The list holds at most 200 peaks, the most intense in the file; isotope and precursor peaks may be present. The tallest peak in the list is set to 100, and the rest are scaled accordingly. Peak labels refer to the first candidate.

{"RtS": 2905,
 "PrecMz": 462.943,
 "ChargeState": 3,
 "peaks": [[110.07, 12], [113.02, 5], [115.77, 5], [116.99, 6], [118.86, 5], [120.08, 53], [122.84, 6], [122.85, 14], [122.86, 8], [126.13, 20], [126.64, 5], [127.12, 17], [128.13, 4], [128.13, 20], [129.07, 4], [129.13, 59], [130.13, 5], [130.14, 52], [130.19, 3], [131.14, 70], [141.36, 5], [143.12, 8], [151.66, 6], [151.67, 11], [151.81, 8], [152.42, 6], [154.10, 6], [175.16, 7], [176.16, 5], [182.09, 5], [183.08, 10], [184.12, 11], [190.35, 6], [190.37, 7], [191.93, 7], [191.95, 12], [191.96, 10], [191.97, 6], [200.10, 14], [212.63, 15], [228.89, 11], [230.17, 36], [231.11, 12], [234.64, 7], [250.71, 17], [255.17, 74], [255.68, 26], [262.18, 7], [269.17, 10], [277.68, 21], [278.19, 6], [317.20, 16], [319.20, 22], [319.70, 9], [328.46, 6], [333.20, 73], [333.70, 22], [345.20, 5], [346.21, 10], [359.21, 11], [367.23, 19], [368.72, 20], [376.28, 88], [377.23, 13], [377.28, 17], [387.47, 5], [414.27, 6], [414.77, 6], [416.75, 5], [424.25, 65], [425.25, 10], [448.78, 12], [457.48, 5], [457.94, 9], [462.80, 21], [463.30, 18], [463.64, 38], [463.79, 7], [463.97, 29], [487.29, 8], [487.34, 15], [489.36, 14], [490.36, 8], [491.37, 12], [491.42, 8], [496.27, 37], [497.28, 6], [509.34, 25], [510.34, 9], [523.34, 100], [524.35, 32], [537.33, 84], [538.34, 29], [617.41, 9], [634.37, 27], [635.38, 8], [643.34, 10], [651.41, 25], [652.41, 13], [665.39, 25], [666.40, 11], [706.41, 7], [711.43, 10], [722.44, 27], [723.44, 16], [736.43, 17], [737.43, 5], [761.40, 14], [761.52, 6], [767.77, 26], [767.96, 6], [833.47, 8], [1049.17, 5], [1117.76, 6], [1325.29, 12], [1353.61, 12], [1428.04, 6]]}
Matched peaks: 376.28 (y1); 523.34 (y2); 262.18 (y2++); 651.41 (y3); 722.44 (y4); 367.23 (b1); 184.12 (b1++); 424.25 (b2); 212.63 (b2++); 537.33 (b3); 269.17 (b3++); 665.39 (b4); 333.20 (b4++); 736.43 (b5); 368.72 (b5++); 634.37 (y3-NH3); 833.47 (y5-NH3); 509.34 (a3); 200.10 (int(QA)); 110.07 (imm(H)); 120.08 (imm(F)); 230.17 (cleaved tag); 126.13 (reporter ion); 127.12 (reporter ion); 128.13 (reporter ion); 128.13 (reporter ion); 129.13 (reporter ion); 130.13 (reporter ion); 130.14 (reporter ion); 131.14 (reporter ion); 333.70 (b4++ iso1); 377.28 (y1 iso1); 425.25 (b2 iso1); 510.34 (a3 iso1); 524.35 (y2 iso1); 538.34 (b3 iso1); 635.38 (y3-NH3 iso1); 652.41 (y3 iso1); 666.40 (b4 iso1); 723.44 (y4 iso1); 737.43 (b5 iso1)
Peptide call: (+229.16)-HGIQAQFK(+229.16)
Reliability: good, 90%
Runners-up: none
PTMs: a TMT 6/10/11-plex tag on the N-terminus and a TMT 6/10/11-plex tag on K8
Chemical formula: C58[13C]8H105N15[15N]2O15
Monoisotopic mass: 1385.8185 Da
Matched intensity: 58%
Backbone bonds with an ion: 7 of 7
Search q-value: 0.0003
Precursor neutral mass: 1385.807 Da

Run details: Source organism: Lacticaseibacillus rhamnosus. Vesicles lysed in 8 M urea, reduced with DTT, alkylated with iodoacetamide, trypsin digested, C18 desalted, TMT 6-plex labelled and pooled; nano-LC on PepMap C18 50 cm, 180 min gradient, Orbitrap Exploris 480. Conditions of this sample: strain: BS-Pro-8 (KCTC 15876BP); material: bacterial vesicles (extracellular vesicles and cell-derived vesicles, pooled); method: TMT 6-plex, nano-LC C18, Orbitrap Exploris 480; tmt channels: extracellular vesicles and cell-derived vesicles. Proteolysis: trypsin. Dissociation method: HCD.